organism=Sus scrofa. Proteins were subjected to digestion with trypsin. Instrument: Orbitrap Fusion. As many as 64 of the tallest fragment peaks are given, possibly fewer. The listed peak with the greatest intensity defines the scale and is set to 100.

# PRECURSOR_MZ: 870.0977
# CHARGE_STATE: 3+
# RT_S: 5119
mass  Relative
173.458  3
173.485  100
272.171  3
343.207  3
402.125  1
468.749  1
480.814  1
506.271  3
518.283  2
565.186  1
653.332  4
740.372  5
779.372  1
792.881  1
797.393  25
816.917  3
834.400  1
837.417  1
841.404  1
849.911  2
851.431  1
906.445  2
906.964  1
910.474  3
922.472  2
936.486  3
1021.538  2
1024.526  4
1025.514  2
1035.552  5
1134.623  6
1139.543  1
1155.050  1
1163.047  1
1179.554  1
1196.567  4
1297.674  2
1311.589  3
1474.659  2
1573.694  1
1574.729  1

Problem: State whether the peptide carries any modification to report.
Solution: Nope.

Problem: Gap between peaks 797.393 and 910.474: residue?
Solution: The step is 113.081; leucine or isoleucine (L/I) has residue mass 113.084 and matches it.

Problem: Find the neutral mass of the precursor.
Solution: The m/z less the proton mass (1.00728), all multiplied by 3, is 2607.271 Da.

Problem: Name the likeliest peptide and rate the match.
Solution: LGISNNTHVVVYDGDNLGSFYAPR
Conf.: 99%
Other candidates: none in contention

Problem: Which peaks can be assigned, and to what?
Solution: 272.171 -> y2+ | 343.207 -> y3+ | 506.271 -> y4+ | 653.332 -> y5+ | 740.372 -> y6+ | 797.393 -> y7+ | 910.474 -> y8+ | 1024.526 -> y9+ | 1139.543 -> y10+ | 1196.567 -> y11+ | 1311.589 -> y12+ | 1474.659 -> y13+ | 1163.047 -> y21++ | 837.417 -> b8+ | 936.486 -> b9+ | 468.749 -> b9++ | 1035.552 -> b10+ | 518.283 -> b10++ | 1134.623 -> b11+ | 1297.674 -> b12+ | 792.881 -> b15++ | 849.911 -> b16++ | 906.445 -> b17++ | 779.372 -> y7-H2O+ | 402.125 -> int(DGDN)

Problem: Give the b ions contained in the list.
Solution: b8, b9, b10, b11, b12, b15, b16 and b17.